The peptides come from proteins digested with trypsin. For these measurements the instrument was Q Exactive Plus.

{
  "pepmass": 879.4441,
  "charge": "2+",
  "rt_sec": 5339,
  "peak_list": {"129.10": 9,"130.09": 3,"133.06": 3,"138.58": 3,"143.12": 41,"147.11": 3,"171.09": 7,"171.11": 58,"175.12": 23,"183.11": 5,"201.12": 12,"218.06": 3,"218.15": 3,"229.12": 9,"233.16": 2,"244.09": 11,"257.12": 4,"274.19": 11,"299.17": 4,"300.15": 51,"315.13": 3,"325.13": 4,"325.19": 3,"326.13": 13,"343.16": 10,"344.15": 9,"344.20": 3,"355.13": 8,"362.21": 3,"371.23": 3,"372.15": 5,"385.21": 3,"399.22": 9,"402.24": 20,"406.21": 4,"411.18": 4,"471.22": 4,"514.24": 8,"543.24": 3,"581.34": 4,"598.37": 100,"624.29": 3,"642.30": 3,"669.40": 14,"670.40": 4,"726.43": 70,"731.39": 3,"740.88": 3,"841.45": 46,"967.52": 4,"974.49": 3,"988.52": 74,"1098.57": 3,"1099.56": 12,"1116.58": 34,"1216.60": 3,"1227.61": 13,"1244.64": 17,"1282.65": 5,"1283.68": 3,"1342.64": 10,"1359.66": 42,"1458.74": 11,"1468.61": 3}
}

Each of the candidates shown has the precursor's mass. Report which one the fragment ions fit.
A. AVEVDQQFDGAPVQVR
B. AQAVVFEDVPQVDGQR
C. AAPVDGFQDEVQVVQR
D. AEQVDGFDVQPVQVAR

A.

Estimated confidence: very strong
Marked peaks: 175.12 [y1 +R], 274.19 [y2 +V], 402.24 [y3 +Q], 598.37 [y5 +PV], 669.40 [y6 +A], 726.43 [y7 +G], 841.45 [y8 +D], 988.52 [y9 +F], 1116.58 [y10 +Q], 1244.64 [y11 +Q], 1359.66 [y12 +D], 1458.74 [y13 +V], 171.11 [b2 +AV], 300.15 [b3 +E], 399.22 [b4 +V], 514.24 [b5 +D], 642.30 [b6 +Q], 581.34 [y5-NH3], 1098.57 [y10-H2O], 1099.56 [y10-NH3], 1227.61 [y11-NH3], 1342.64 [y12-NH3], 143.12 [a2], 371.23 [a4], 201.12 [VE-CO internal], 229.12 [VE internal], 244.09 [DQ internal], 257.12 [QQ internal], 325.19 [PVQ internal], 326.13 [EVD-H2O internal], 343.16 [VDQ internal], 344.15 [EVD internal], 372.15 [DQQ internal], 471.22 [VDQQ internal]